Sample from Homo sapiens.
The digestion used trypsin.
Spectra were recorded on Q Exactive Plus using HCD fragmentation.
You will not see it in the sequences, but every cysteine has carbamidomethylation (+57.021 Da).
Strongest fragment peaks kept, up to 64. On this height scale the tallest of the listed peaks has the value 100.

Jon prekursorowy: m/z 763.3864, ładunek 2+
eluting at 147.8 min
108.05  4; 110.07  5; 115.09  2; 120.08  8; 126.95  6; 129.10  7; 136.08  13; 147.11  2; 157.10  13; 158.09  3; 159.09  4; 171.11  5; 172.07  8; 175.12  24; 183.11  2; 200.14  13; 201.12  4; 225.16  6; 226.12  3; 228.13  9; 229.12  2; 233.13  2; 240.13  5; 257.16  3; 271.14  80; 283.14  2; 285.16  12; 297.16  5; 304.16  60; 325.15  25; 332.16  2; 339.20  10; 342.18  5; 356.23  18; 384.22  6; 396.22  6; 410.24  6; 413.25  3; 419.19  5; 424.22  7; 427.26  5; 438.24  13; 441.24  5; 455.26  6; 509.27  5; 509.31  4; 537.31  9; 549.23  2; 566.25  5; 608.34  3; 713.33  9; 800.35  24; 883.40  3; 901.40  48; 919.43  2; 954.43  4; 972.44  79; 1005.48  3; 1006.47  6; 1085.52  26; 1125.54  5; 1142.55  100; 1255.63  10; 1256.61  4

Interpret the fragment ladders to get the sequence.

Precursor m/z = 763.3864, charge = 2+, neutral mass = 1524.758 Da.

We read the y series from the C-terminus, starting from water plus a proton (19.018):
y1 175.12: +156.10 = R
y2 304.16: +129.04 = E
y3 419.19: +115.03 = possibly D
y4 566.25: +147.06 = F
y5 713.33: +147.08 = F
y6 800.35: +87.02 = S
y7 901.40: +101.05 = T
y8 972.44: +71.04 = A
y9 1085.52: +113.08 = L/I
y10 1142.55: +57.03 = G
y11 1255.63: +113.08 = L/I
MH+ minus the last y ion: 270.14 = maybe N + R; order not shown

b ions in order from the N-terminus, measured from a proton (1.007):
b 157.10: +156.09 = maybe R, or G + V; order not shown
b 271.14: +114.04 = N
b 384.22: +113.08 = L/I
b 441.24: +57.02 = G

What the steps support is <gap 156.09>NLGLATSFF<gap 115.03>ER; they leave the rest open. Any L could be I.

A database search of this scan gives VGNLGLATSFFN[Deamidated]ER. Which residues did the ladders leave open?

- VG: calculated 156.090, observed 156.09
- N[Deamidated]: calculated 115.027, observed 115.03
Calculated mass 1524.757 Da; observed 1524.758 Da.

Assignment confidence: high
Peaks accounted for: {"y1 +R": 175.12, "y2 +E": 304.16, "y3 +N[Deamidated]": 419.19, "y4 +F": 566.25, "y5 +F": 713.33, "y6 +S": 800.35, "y7 +T": 901.40, "y8 +A": 972.44, "y9 +L": 1085.52, "y10 +G": 1142.55, "y11 +L": 1255.63, "b2 +VG": 157.10, "b3 +N": 271.14, "b4 +L": 384.22, "b5 +G": 441.24, "y1-NH3": 158.09, "y4-NH3": 549.23, "y7-H2O": 883.40, "y8-H2O": 954.43, "b5-NH3": 424.22, "b6-NH3": 537.31, "b7-NH3": 608.34, "a2": 129.10, "a4": 356.23, "a5": 413.25, "int LG": 171.11, "int GN": 172.07, "int NL-CO": 200.14, "int NL": 228.13, "int GNL": 285.16, "int GNLG": 342.18, "imm. F": 120.08}